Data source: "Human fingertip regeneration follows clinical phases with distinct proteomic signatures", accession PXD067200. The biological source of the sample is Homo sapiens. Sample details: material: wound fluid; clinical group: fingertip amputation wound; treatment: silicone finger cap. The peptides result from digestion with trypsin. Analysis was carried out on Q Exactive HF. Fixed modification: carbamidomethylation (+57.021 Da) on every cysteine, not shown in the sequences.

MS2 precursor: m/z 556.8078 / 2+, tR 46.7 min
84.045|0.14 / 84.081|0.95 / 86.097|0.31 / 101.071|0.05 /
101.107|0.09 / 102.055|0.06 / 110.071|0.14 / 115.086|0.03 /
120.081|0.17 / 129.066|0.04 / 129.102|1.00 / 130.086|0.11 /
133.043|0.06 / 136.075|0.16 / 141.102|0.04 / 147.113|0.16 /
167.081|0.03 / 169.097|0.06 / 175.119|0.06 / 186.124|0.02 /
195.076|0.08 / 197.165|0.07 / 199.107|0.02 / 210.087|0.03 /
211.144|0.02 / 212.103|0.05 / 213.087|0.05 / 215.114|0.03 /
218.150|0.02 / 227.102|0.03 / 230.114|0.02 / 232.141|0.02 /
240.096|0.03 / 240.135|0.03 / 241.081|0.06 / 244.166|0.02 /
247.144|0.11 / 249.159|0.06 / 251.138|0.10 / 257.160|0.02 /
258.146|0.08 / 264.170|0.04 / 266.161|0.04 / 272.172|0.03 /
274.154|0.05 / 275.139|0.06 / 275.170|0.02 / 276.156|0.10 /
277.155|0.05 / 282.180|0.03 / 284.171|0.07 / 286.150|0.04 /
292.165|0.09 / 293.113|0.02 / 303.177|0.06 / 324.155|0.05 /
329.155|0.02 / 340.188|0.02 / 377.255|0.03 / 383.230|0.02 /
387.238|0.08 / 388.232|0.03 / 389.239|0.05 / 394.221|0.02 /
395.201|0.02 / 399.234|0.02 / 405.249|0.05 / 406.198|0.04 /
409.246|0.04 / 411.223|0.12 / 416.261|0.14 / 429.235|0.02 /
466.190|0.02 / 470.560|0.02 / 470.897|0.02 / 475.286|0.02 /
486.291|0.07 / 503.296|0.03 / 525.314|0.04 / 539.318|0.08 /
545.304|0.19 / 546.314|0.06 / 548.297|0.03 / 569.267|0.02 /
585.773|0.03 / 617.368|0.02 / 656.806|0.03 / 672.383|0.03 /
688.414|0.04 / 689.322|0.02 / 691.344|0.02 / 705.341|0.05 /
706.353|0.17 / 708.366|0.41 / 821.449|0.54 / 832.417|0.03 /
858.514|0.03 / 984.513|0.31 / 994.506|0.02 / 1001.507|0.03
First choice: unassigned